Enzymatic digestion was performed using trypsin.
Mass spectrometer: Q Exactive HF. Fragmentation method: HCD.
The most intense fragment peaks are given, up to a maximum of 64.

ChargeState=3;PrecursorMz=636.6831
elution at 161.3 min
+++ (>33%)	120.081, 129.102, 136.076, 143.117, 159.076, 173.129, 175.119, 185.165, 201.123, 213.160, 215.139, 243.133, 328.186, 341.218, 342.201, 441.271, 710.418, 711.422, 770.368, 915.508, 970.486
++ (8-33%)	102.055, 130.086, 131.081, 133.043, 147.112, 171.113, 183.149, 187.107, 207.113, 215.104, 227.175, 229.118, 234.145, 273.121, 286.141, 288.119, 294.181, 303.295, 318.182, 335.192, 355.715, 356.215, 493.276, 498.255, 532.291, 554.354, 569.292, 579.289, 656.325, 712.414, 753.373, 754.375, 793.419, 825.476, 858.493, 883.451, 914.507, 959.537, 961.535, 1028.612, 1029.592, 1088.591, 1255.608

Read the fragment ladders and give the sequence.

Neutral precursor mass: 1907.027 Da, from m/z 636.6831 at charge 3+.

Reading the y ions from the C-terminus, with water plus a proton (19.018) as the start:
y1 147.112: +128.094 = K
y2 234.145: +87.033 = S
y3 335.192: +101.047 = T
y4 498.255: +163.063 = Y
y5 569.292: +71.037 = A
y6 656.325: +87.033 = S
y7 770.368: +114.043 = N
y8 883.451: +113.083 = L/I
y9 970.486: +87.035 = S
y 1255.608: +285.122 = a stretch of undetermined residues
The last y ion falls 652.43 short of MH+, which corresponds to a stretch of undetermined residues

For the b series, read from the N-terminus and start from a proton (1.007):
b2 213.160: +212.153 = a gap that may be L/I + V (this step gives no order)
b3 328.186: +115.026 = D
b4 441.271: +113.085 = L/I
b5 554.354: +113.083 = L/I
b 825.476: +271.122 = a gap that may be D + R (this step gives no order)

Given the precursor mass, the b ion at 554.354 and the y ion at 1255.608 break bonds that are 99.08 apart: V
Given the precursor mass, the b ion at 825.476 and the y ion at 1255.608 break bonds that are 172.04 apart: a gap that may be D + G (this step gives no order)
Given the precursor mass, the b ion at 825.476 and the y ion at 970.486 break bonds that are 113.08 apart: L/I

Partial sequence: <212.153>DLLV<172.04>LSLNSAYTSK. L stands for leucine or isoleucine, which have the same mass.

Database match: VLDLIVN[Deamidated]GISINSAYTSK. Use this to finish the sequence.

The gap of 212.153 is VL, calculated 212.152.
The gap of 172.04 is N[Deamidated]G, calculated 172.048.
Peptide mass: 1907.025 Da (calculated).

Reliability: probable, 95%
Peak identities:
ion	m/z
y1-H2O	129.102
y1-NH3	130.086
immonium Y	136.076
y1	147.112
a2	185.165
b2	213.160
y2	234.145
NSA internal	273.121
N[Deamidated]GI internal	286.141
b3	328.186
y3	335.192
LDL internal	342.201
b4	441.271
y4	498.255
b5	554.354
y5	569.292
y6	656.325
y7	770.368
b8	825.476
y8	883.451
y9	970.486
y12	1255.608